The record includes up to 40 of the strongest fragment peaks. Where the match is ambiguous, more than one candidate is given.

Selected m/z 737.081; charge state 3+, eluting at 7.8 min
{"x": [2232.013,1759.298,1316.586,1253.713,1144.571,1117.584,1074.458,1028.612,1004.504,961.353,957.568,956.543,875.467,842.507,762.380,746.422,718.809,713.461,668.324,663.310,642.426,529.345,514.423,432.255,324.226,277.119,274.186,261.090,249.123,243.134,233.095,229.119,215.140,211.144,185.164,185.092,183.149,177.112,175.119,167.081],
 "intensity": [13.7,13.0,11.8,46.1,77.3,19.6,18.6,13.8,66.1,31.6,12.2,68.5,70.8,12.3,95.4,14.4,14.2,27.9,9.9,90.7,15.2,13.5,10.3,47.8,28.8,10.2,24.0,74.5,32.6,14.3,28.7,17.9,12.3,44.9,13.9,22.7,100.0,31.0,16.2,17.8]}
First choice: FQ[Deamidated]PILLNEPSINEALQILR (80%); alternatively FQPILLN[Deamidated]EPSINEALQILR (10%)
From protein: Chaperone protein ClpB (clpB, P71404)
Species: Helicobacter pylori
Measured neutral mass: 2208.221 Da
Interpreted peaks for the first candidate: 249.123 = a2; 713.461 = y6; 175.119 = y1; 642.426 = y5; 529.345 = y4; 842.507 = y7; 277.119 = b2

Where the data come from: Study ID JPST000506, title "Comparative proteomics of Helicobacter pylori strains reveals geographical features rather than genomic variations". Bacterial cell lysates digested with trypsin, with phosphopeptide analysis; LC-MS/MS on Q Exactive and TripleTOF 5600 instruments. Sample details: organism: Helicobacter pylori. The sample was digested using trypsin.